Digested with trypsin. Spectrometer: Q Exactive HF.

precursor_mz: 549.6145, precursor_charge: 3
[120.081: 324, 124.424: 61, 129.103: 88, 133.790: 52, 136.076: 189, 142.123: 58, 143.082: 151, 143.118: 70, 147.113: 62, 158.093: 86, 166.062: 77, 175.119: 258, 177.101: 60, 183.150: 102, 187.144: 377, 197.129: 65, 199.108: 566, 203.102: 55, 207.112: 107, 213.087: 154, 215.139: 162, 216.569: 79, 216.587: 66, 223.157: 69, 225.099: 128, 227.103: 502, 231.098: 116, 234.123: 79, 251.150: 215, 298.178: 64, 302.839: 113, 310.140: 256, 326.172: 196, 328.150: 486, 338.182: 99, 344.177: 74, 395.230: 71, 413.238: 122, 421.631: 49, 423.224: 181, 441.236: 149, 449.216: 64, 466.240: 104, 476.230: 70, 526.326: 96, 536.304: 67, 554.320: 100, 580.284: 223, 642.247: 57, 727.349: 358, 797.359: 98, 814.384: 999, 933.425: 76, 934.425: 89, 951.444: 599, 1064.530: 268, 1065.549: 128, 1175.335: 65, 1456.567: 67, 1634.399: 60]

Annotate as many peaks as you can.
120.081	F immonium
136.076	Y immonium
143.082	b2+
158.093	y1-NH3+
175.119	y1+
187.144	internal TI-CO
197.129	internal TI-H2O
199.108	internal PE-CO
203.102	internal ET-CO
213.087	internal ET-H2O
215.139	internal TI
223.157	internal LH-CO
225.099	internal HS
227.103	internal PE
231.098	internal ET
251.150	internal LH
310.140	internal PET-H2O
328.150	internal PET
338.182	y2+
441.236	internal PETI
449.216	y3-NH3+
466.240	y3+
476.230	y7++
554.320	internal PETIL
580.284	y4+
727.349	y5+
797.359	y6-NH3+
814.384	y6+
933.425	y7-H2O+
934.425	y7-NH3+
951.444	y7+
1064.530	y8+

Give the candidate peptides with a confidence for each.
AAPETILHSFNQYR (prob. 0.99)

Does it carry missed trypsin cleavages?
There are none.

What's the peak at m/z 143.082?
At m/z 143.082: b2+, corresponding to the first 2 residues (AA), charge 1+.

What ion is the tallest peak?
The ion y6+ gives the peak at m/z 814.384; it corresponds to the last 6 residues (SFNQYR), charge 1+.

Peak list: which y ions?
y1, y2, y3, y4, y5, y6, y7 and y8.